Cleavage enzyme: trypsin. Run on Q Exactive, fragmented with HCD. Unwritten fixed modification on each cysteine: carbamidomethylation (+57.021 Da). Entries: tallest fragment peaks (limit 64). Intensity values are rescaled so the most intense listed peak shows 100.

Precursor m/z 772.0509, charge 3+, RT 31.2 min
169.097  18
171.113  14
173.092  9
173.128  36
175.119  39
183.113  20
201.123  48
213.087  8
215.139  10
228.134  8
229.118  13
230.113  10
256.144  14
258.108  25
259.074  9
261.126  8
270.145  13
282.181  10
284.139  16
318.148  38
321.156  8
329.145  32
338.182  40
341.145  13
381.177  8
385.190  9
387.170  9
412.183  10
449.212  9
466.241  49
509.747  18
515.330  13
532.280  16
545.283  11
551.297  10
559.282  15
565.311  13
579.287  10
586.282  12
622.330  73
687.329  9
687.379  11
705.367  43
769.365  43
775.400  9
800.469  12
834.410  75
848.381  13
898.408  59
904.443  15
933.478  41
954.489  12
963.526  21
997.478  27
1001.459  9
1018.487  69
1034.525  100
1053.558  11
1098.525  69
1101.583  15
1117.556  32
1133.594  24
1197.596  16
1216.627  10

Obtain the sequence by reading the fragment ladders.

The neutral mass is 2313.131 Da for the 3+ precursor at m/z 772.0509.

Reading the y ions from the C-terminus, with water plus a proton (19.018) as the start:
y1 175.119: +156.101 = R
y2 338.182: +163.063 = Y
y3 466.241: +128.059 = Q
y4 565.311: +99.070 = V
y5 622.330: +57.019 = G
y6 769.365: +147.035 = M(+15.99)
y7 898.408: +129.043 = E
y8 997.478: +99.070 = V
y9 1098.525: +101.047 = T
y10 1197.596: +99.071 = V
Step from the last y ion to MH+: 1116.54 = residues not identified by this step

b series, reading in from the N-terminus, initial value a proton (1.007):
b2 171.113: +170.106 = possibly A + V, or G + L/I (order not shown)
b3 318.148: +147.035 = M(+15.99)
b5 532.280: +214.132 = possibly L/I + T (order not shown)
b7 775.400: +243.120 = possibly D + K, or G + W, or R + S (order not shown)
b8 904.443: +129.043 = E
b9 1018.487: +114.044 = N
b10 1117.556: +99.069 = V
b11 1216.627: +99.071 = V

These singly charged ions give only part of the sequence: [170.106 Da]M[Oxidation][214.132 Da][243.120 Da]ENVVTVEM[Oxidation]GVQYR.

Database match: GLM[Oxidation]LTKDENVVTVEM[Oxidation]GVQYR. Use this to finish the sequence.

Gap 170.106 -> GL (170.106)
Gap 214.132 -> LT (214.132)
Gap 243.120 -> KD (243.122)
Peptide mass: 2313.134 Da (calculated).

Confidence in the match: 99%
Labelled peaks: 175.119 y1, 338.182 y2, 466.241 y3, 565.311 y4, 622.330 y5, 769.365 y6, 385.190 y6++, 898.408 y7, 997.478 y8, 1098.525 y9, 1197.596 y10, 171.113 b2, 318.148 b3, 532.280 b5, 775.400 b7, 904.443 b8, 1018.487 b9, 509.747 b9++, 1117.556 b10, 559.282 b10++, 1216.627 b11, 321.156 y2-NH3, 449.212 y3-NH3, 705.367 y6-CH4SO, 834.410 y7-CH4SO, 933.478 y8-CH4SO, 1034.525 y9-CH4SO, 1133.594 y10-CH4SO, 954.489 b9-CH4SO, 1001.459 b9-NH3, 1053.558 b10-CH4SO, 173.128 int. VT-CO, 183.113 int. VT-H2O, 201.123 int. VT, 215.139 int. LT, 228.134 int. VQ, 229.118 int. VE, 261.126 int. LM[Oxidation]